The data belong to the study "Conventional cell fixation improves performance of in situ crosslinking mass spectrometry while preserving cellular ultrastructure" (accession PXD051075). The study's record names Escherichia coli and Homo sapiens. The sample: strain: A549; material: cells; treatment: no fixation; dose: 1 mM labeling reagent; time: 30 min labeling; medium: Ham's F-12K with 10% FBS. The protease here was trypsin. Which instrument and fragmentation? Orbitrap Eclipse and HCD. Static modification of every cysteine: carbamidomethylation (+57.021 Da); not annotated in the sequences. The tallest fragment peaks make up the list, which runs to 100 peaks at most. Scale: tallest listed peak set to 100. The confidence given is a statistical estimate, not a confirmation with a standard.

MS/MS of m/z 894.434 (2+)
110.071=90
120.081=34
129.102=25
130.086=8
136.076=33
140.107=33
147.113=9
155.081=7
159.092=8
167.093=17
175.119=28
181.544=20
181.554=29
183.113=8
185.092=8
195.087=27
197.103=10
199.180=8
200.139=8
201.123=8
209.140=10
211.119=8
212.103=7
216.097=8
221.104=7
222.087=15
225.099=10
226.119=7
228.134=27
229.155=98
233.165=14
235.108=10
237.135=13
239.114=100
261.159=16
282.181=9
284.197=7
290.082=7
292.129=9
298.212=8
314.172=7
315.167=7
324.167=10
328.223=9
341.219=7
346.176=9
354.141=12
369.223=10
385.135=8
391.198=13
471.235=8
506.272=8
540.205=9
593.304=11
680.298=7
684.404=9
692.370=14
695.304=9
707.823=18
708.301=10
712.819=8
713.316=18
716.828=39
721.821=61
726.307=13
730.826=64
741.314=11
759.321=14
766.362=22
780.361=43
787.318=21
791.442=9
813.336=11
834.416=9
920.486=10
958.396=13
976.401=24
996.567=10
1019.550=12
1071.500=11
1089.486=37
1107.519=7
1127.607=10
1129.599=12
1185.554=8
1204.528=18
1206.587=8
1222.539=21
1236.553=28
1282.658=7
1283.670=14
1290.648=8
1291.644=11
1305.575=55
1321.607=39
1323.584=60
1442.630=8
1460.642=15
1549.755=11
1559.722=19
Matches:
  THN(+0.98)GESVSYLFSHVPL (99%)
Modified residues: deamidation on N3
Elemental formula: C81H118N20O26
Theoretical neutral mass: 1786.8526 Da
Explained intensity: 53%
Cleavages seen: 11 of 15
Neutral mass: 1786.853 Da
Residues whose order the peaks leave open: T1-H2, G4-E5, S6-V7, P15-L16
Interpreted peaks: [(229.155, "y2"), (328.223, "y3"), (1549.755, "y14"), (239.114, "b2"), (354.141, "b3"), (540.205, "b5"), (726.307, "b7"), (813.336, "b8"), (976.401, "b9"), (1089.486, "b10"), (1236.553, "b11"), (1323.584, "b12"), (1460.642, "b13"), (730.826, "b13++"), (1559.722, "b14"), (780.361, "b14++"), (221.104, "b2-H2O"), (708.301, "b7-H2O"), (958.396, "b9-H2O"), (1305.575, "b12-H2O"), (1442.630, "b13-H2O"), (721.821, "b13-H2O++"), (211.119, "a2"), (197.103, "int SH-CO"), (209.140, "int HV-CO"), (225.099, "int SH"), (233.165, "int LF-CO"), (235.108, "int FS"), (237.135, "int HV"), (261.159, "int LF"), (324.167, "int SHV"), (471.235, "int FSHV"), (110.071, "Imm-H"), (120.081, "Imm-F"), (136.076, "Imm-Y")]